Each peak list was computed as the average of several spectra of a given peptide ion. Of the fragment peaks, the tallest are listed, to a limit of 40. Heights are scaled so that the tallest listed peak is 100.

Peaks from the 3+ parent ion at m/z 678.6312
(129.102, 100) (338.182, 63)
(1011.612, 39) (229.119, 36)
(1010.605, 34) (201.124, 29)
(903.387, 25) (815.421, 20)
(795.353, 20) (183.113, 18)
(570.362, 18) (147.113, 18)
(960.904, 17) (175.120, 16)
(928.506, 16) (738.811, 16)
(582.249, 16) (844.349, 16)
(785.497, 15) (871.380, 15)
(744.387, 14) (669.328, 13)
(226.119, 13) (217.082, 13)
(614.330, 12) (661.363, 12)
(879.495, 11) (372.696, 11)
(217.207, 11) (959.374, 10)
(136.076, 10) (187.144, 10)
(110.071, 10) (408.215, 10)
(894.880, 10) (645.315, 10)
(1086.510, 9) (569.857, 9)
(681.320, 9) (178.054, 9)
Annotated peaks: 175.120 -> y1 +R, 338.182 -> y2 +Y, 582.249 -> y4 +ED, 844.349 -> y6 +MV[Dioxidation], 959.374 -> y7 +D, 738.811 -> y11 2+, 795.353 -> y12 2+ +L, 903.387 -> y14 2+ +SE, 960.904 -> y15 2+ +D, 229.119 -> b2 +LD, 871.380 -> y14-CH4SO 2+, 894.880 -> y14-NH3 2+, 201.124 -> a2, 136.076 -> imm Y
Possible peptides:
1. LDSELKNM[Oxidation]QDMV[Dioxidation]EDYR (secure, 99%)
PTMs: oxidation on M8 and dioxidation on V12; Elemental formula: C82H132N22O34S2

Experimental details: Material from Escherichia coli was analysed. Tandem mass spectra were obtained by HCD.